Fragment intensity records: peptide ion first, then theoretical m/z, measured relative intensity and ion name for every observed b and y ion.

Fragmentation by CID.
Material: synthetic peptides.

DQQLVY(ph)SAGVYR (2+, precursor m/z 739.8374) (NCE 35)
'895.371': 100 = y7;
'994.439': 66 = y8;
'1107.523': 41 = y9;
'338.182': 35 = y2;
'584.304': 35 = b5;
'1141.493': 35 = b10;
'485.235': 33 = b4;
'494.272': 32 = y4;
'618.295': 26 = y10++;
'652.341': 26 = y6;
'372.151': 20 = b3;
'827.333': 15 = b6;
'437.251': 12 = y3;
'565.309': 12 = y5;
'985.403': 11 = b8;
'1042.424': 10 = b9;
'244.093': 7 = b2;
'914.366': 6 = b7;
'682.324': 5 = y11++;
'1304.556': 5 = b11;
'1235.582': 4 = y10;
'497.723': 3 = y8++

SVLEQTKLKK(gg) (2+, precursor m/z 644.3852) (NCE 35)
'551.335': 100 = y8++;
'600.869': 42 = y9++;
'630.430': 29 = y4;
'731.477': 26 = y5;
'502.335': 23 = y3;
'389.251': 19 = y2;
'859.536': 18 = y6;
'494.793': 17 = y7++;
'899.520': 16 = b8;
'988.579': 16 = y7;
'300.192': 11 = b3;
'557.293': 11 = b5;
'786.436': 11 = b7;
'261.156': 8 = y1;
'1101.663': 8 = y8;
'429.234': 7 = b4;
'430.272': 6 = y6++;
'514.311': 6 = b9++;
'1027.615': 6 = b9;
'658.341': 5 = b6;
'187.108': 3 = b2;
'366.242': 3 = y5++;
'450.263': 3 = b8++;
'393.721': 2 = b7++

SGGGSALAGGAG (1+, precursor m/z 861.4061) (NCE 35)
'786.374': 100 = b11;
'601.294': 25 = b8;
'715.337': 16 = b10;
'530.257': 12 = b7;
'658.315': 12 = b9;
'717.353': 6 = y10;
'445.241': 5 = y6;
'516.278': 5 = y7;
'774.374': 4 = y11;
'660.331': 2 = y9;
'417.173': 1 = b6;
'603.310': 1 = y8

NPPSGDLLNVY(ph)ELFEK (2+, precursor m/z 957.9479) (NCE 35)
'900.926': 100 = y15++;
'852.400': 34 = y14++;
'1121.491': 22 = y8;
'908.447': 14 = b9;
'1234.576': 14 = y9;
'1007.516': 10 = b10;
'1703.793': 10 = y14;
'1347.660': 9 = y10;
'794.404': 7 = b8;
'1606.740': 5 = y13;
'423.224': 4 = y3;
'536.308': 4 = y4;
'665.350': 4 = y5;
'681.320': 3 = b7;
'1379.588': 3 = b12;
'1519.708': 3 = y12;
'568.236': 2 = b6;
'760.358': 2 = y12++;
'1462.687': 2 = y11;
'1492.672': 2 = b13;
'1250.545': 1 = b11;
'1639.740': 1 = b14;
'1768.783': 1 = b15

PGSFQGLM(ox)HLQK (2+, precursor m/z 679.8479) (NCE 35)
'606.795': 100 = b11++;
'842.455': 78 = y7;
'1084.524': 46 = b10;
'574.262': 39 = b6;
'672.350': 36 = y5;
'517.241': 31 = b5;
'525.314': 31 = y4;
'971.440': 31 = b9;
'602.811': 29 = y10++;
'631.322': 27 = y11++;
'559.295': 25 = y9++;
'970.514': 22 = y8;
'1212.583': 22 = b11;
'388.255': 17 = y3;
'542.766': 15 = b10++;
'1117.582': 15 = y9;
'389.182': 14 = b4;
'785.434': 14 = y6;
'834.381': 14 = b8;
'275.171': 12 = y2;
'242.114': 10 = b3;
'421.731': 7 = y7++;
'486.224': 7 = b9++;
'687.346': 5 = b7;
'485.761': 3 = y8++;
'1261.636': 3 = y11;
'393.221': 2 = y6++;
'1204.614': 2 = y10

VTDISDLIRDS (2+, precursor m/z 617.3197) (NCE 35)
'805.405': 100 = y7;
'377.178': 92 = y3;
'564.798': 60 = b10++;
'490.262': 47 = y4;
'857.461': 46 = b8;
'1033.516': 46 = y9;
'718.373': 31 = y6;
'1013.563': 31 = b9;
'507.285': 30 = b9++;
'316.150': 29 = b3;
'429.234': 26 = b4;
'744.377': 25 = b7;
'603.346': 18 = y5;
'918.489': 16 = y8;
'201.123': 12 = b2;
'516.266': 10 = b5;
'221.077': 9 = y2;
'631.293': 7 = b6;
'517.262': 6 = y9++;
'567.786': 6 = y10++;
'1134.564': 5 = y10;
'359.690': 2 = y6++;
'403.206': 2 = y7++;
'1128.589': 2 = b10;
'302.177': 1 = y5++

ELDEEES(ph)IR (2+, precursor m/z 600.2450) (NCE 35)
'455.201': 100 = y3;
'584.244': 75 = y4;
'713.287': 57 = y5;
'957.356': 44 = y7;
'479.182': 37 = y7++;
'288.203': 22 = y2;
'175.119': 19 = y1;
'357.147': 19 = y5++;
'842.329': 18 = y6;
'487.203': 17 = b4;
'243.134': 9 = b2;
'421.668': 9 = y6++;
'616.246': 8 = b5;
'745.289': 8 = b6;
'358.161': 6 = b3;
'535.724': 6 = y8++;
'1025.371': 2 = b8;
'912.287': 1 = b7

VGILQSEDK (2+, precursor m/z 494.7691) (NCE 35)
'719.357': 100 = y6;
'606.273': 66 = y5;
'478.214': 41 = y4;
'889.463': 34 = y8;
'270.181': 25 = b3;
'832.441': 25 = y7;
'416.724': 20 = y7++;
'383.265': 13 = b4;
'262.140': 12 = y2;
'511.324': 9 = b5;
'842.425': 8 = b8;
'727.398': 7 = b7;
'445.235': 5 = y8++;
'157.097': 4 = b2;
'391.182': 4 = y3;
'147.113': 2 = y1;
'360.182': 2 = y6++;
'598.356': 1 = b6